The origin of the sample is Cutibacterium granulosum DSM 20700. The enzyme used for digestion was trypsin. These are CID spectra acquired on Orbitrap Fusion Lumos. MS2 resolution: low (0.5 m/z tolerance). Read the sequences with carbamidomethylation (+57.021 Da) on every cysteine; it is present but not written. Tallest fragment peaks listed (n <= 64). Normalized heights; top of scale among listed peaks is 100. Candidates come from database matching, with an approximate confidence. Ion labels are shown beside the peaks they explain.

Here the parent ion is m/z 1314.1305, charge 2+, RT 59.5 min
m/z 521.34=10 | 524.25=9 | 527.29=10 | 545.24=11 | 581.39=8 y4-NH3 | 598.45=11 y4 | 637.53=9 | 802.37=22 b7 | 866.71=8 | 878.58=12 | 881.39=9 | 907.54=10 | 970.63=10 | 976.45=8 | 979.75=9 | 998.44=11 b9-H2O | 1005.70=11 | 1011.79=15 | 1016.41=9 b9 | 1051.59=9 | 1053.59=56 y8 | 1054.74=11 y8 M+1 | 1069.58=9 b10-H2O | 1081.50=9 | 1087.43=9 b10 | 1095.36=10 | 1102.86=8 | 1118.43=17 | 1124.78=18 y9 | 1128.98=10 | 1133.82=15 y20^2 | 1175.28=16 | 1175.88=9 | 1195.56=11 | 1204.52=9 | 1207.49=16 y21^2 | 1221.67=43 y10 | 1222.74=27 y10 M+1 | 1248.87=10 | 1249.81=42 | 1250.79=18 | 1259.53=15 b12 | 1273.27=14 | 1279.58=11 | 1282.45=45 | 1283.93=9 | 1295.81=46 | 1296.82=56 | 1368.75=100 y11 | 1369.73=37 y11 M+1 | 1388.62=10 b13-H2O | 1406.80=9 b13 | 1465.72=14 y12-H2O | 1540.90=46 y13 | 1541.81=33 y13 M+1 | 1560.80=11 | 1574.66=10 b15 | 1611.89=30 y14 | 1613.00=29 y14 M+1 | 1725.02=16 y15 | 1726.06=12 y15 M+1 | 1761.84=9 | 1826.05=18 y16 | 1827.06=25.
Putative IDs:
* VDM(+15.99)PETLTLAGDFPAPTQEQWHK: 0.99
PTMs: oxidation on M3
Molecular formula: C117H175N29O38S
Precursor mass error: +3.5 ppm
Bond coverage: 11 of 22
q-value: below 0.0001
Precursor neutral mass: 2626.246 Da